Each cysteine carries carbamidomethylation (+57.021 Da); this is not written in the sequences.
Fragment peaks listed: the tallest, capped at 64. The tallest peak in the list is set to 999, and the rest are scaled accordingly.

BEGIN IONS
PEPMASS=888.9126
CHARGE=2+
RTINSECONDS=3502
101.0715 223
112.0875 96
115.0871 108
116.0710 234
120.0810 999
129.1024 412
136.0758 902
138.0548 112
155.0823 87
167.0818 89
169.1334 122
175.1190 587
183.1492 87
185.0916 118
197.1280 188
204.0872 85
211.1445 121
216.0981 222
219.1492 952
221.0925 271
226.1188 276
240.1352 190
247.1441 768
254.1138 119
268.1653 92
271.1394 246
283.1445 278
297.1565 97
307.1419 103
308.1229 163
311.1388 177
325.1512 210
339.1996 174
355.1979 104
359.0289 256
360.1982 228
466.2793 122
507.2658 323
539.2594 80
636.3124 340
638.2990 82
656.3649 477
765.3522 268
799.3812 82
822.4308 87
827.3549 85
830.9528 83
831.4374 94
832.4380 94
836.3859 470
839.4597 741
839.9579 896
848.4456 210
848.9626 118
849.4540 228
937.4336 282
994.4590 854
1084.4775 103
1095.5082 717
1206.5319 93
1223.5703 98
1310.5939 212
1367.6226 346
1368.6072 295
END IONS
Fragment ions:
- y1+, 175.1190
- y3+, 360.1982
- y4+, 507.2658
- y5+, 636.3124
- y6+, 765.3522
- y7+, 836.3859
- y8+, 937.4336
- y9+, 994.4590
- y10+, 1095.5082
- y11+, 1223.5703
- y12+, 1310.5939
- y13+, 1367.6226
- b2+, 247.1441
- y10-H2O++, 539.2594
- y11-NH3+, 1206.5319
- a2+, 219.1492
- int. SQ, 216.0981
- int. YG, 221.0925
- int. FY-CO, 283.1445
- int. YGS, 308.1229
- int. FY, 311.1388
- immonium Q, 101.0715
- immonium R-NH3, 112.0875
- immonium F, 120.0810
- immonium Y, 136.0758
Best candidate: VFYGSQTGTAEEFANR - 99%
Precursor error: -0.5 ppm
Backbone bonds with an ion: 13 of 15
Source protein: NADPH--cytochrome P450 reductase (POR, P16435)
Protein positions: 82-97
Species: Homo sapiens
Observed mass: 1775.811 Da
Residues the ladder does not order: V1-F2, A14-N15

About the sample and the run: The sample was taken from Homo sapiens. Fragmentation type: HCD.